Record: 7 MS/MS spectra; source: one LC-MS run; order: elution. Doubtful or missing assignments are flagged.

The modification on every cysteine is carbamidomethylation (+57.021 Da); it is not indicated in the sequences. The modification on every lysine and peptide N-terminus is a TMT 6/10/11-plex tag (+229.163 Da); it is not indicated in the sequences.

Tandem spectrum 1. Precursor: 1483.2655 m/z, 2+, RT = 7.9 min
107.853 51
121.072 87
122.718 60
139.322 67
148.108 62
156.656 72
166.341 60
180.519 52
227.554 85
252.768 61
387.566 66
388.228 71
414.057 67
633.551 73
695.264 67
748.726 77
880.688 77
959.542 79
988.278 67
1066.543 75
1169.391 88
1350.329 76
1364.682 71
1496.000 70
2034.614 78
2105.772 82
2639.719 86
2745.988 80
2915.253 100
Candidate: none found

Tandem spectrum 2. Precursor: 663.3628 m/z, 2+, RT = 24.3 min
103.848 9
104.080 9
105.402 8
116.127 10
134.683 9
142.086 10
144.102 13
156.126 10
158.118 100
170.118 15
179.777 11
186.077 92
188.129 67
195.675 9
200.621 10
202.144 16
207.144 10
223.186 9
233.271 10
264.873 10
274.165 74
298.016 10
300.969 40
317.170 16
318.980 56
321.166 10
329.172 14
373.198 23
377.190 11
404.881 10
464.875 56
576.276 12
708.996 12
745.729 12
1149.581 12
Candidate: unassigned

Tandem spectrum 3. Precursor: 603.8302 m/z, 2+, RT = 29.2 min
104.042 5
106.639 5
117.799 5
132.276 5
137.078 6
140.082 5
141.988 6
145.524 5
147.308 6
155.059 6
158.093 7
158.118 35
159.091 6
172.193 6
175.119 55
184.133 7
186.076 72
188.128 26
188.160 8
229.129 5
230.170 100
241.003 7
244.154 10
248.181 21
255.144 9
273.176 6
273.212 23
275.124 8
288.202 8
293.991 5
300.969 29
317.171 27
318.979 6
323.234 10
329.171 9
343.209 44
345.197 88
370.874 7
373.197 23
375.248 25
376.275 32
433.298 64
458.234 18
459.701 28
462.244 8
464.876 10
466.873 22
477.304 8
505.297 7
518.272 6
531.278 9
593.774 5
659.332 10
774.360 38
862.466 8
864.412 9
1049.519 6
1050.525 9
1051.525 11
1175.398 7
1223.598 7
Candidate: unassigned

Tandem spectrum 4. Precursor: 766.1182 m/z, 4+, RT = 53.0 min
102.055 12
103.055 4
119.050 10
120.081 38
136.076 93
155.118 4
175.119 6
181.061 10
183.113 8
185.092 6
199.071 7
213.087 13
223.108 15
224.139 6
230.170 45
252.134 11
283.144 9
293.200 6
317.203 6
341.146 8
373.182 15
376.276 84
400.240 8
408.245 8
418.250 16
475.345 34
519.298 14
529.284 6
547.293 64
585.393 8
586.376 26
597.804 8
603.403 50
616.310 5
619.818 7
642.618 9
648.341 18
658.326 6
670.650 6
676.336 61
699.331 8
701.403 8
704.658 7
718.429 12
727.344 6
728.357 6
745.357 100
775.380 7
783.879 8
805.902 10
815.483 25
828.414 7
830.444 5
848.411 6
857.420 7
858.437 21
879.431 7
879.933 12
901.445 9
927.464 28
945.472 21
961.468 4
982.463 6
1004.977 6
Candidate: no confident match

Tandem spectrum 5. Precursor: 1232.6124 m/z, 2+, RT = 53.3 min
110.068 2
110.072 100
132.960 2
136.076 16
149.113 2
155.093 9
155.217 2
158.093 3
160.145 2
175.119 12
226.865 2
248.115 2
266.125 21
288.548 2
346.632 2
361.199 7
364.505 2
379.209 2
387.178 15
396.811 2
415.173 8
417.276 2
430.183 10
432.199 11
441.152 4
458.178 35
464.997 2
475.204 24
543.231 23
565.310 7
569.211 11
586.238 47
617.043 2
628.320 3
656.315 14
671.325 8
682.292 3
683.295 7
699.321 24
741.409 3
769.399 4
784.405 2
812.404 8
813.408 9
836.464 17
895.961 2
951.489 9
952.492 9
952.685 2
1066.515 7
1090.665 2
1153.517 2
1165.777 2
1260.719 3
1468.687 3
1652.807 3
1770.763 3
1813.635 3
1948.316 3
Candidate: unassigned

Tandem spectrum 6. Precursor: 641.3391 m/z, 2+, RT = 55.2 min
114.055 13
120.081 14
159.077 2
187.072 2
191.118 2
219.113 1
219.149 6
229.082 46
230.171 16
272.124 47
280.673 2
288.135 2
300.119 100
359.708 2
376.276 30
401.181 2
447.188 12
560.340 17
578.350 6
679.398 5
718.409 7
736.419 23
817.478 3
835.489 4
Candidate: not identified

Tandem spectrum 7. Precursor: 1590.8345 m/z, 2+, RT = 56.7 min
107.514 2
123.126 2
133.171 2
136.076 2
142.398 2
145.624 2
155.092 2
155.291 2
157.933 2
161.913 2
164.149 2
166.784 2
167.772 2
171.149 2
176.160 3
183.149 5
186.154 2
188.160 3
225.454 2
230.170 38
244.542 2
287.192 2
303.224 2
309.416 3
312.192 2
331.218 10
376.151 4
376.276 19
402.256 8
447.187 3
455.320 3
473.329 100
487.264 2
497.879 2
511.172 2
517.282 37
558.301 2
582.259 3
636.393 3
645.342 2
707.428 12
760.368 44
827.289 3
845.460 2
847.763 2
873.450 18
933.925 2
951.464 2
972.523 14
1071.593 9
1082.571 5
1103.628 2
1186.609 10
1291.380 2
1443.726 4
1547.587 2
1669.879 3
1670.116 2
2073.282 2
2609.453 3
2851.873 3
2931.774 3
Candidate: TADQDLVVDAGQPLTM[Oxidation]VVPYDAYPK (prob. 99%)
Assigned peaks: 136.08 Y immonium | 230.17 tag ion | 303.22 a1 | 312.19 int PLT | 331.22 b1 | 376.15 int PYD | 376.28 y1 | 402.26 b2 | 447.19 int PYDA | 455.32 y2-H2O | 473.33 y2 | 517.28 b3 | 636.39 y3 | 645.34 b4 | 707.43 y4 | 760.37 b5 | 845.46 a6 | 873.45 b6 | 972.52 b7 | 1071.59 b8 | 1082.57 y7 | 1186.61 b9

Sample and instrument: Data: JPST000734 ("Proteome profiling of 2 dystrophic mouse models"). Sample origin: Mus musculus. Sample details: strain: C57BL/6 background; material: tibialis anterior muscle; health: mixed: healthy and Duchenne muscular dystrophy models; time: 80 weeks of age; multiplexed genotypes: wild type, mdx, mdx52 (3 mice each); fraction: IEF fraction 05. Proteolysis was carried out with trypsin. The instrument was Q Exactive, and the fragmentation method was HCD.